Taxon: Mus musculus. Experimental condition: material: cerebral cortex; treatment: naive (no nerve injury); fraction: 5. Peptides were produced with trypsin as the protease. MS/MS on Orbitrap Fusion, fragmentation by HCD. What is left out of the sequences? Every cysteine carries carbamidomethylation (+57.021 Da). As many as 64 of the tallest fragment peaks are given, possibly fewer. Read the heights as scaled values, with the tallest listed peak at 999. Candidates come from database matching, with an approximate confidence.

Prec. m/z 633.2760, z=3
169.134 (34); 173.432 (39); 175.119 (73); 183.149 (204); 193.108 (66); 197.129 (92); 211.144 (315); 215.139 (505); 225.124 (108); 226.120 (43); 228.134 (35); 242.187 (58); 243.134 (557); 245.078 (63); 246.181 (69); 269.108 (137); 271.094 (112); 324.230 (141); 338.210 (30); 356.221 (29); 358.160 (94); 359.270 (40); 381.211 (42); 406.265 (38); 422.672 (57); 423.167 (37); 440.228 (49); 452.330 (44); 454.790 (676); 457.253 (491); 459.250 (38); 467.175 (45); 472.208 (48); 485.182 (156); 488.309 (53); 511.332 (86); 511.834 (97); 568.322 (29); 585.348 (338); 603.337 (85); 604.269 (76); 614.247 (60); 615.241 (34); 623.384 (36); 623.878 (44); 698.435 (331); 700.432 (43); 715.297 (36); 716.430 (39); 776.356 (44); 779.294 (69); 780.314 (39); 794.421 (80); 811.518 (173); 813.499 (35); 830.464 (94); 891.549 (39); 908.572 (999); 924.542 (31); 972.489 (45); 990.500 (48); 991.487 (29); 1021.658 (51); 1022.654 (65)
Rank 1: HMSEFM[Oxidation]ECNLDELVK
Conf.: 90%
Monoisotopic mass: 1896.8056 Da
Precursor error: +0.3 ppm
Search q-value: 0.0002
Protein: Proteasome subunit alpha type-1 (Psma1, Q9R1P4)
Organism: Mus musculus
Annotation:
169.134 (34) [n/a]; 173.432 (39) [n/a]; 175.119 (73) [n/a]; 183.149 (204) [n/a]; 193.108 (66) [n/a]; 197.129 (92) [n/a]; 211.144 (315) [n/a]; 215.139 (505) [n/a]; 225.124 (108) [n/a]; 226.120 (43) [n/a]; 228.134 (35) [n/a]; 242.187 (58) [n/a]; 243.134 (557) [n/a]; 245.078 (63) [n/a]; 246.181 (69) [y2]; 269.108 (137) [b2]; 271.094 (112) [n/a]; 324.230 (141) [n/a]; 338.210 (30) [n/a]; 356.221 (29) [n/a]; 358.160 (94) [n/a]; 359.270 (40) [y3]; 381.211 (42) [n/a]; 406.265 (38) [n/a]; 422.672 (57) [n/a]; 423.167 (37) [n/a]; 440.228 (49) [n/a]; 452.330 (44) [n/a]; 454.790 (676) [n/a]; 457.253 (491) [n/a]; 459.250 (38) [n/a]; 467.175 (45) [b4-H2O]; 472.208 (48) [n/a]; 485.182 (156) [b4]; 488.309 (53) [y4]; 511.332 (86) [n/a]; 511.834 (97) [n/a]; 568.322 (29) [n/a]; 585.348 (338) [n/a]; 603.337 (85) [y5]; 604.269 (76) [n/a]; 614.247 (60) [b5-H2O]; 615.241 (34) [n/a]; 623.384 (36) [n/a]; 623.878 (44) [n/a]; 698.435 (331) [n/a]; 700.432 (43) [n/a]; 715.297 (36) [n/a]; 716.430 (39) [y6]; 776.356 (44) [n/a]; 779.294 (69) [b6]; 780.314 (39) [n/a]; 794.421 (80) [n/a]; 811.518 (173) [n/a]; 813.499 (35) [n/a]; 830.464 (94) [y7]; 891.549 (39) [n/a]; 908.572 (999) [n/a]; 924.542 (31) [n/a]; 972.489 (45) [y8-H2O]; 990.500 (48) [y8]; 991.487 (29) [n/a]; 1021.658 (51) [n/a]; 1022.654 (65) [n/a]
Likely interfering peptide: ELLPLIKPQGR (2+), giving y1 = 175.119 | b2 = 243.134 | b3 = 356.221 | y4 = 457.253 | y5 = 585.348 | y6 = 698.435 | y7 = 811.518 | y8 = 908.572 | y9 = 1021.658